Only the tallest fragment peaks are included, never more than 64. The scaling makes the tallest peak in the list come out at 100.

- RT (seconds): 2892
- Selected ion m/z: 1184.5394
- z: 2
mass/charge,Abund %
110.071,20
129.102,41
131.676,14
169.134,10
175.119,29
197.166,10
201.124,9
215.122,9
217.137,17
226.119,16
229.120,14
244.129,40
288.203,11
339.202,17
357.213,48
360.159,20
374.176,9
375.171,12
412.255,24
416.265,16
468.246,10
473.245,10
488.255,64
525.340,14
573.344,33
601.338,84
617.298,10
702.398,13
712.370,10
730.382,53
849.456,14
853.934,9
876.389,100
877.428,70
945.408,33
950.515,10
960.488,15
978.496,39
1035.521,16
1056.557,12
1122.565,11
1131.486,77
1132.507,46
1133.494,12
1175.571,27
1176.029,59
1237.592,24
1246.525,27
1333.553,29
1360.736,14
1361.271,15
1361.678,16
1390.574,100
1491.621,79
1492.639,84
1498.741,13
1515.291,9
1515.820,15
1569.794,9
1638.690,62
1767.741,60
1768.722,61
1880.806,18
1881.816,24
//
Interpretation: no confident match
Measured neutral mass: 2367.064 Da

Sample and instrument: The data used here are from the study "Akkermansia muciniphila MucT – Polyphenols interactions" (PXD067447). Species sampled: Akkermansia muciniphila ATCC BAA-835. Cleaved with trypsin. Setup: Orbitrap Exploris 480, HCD.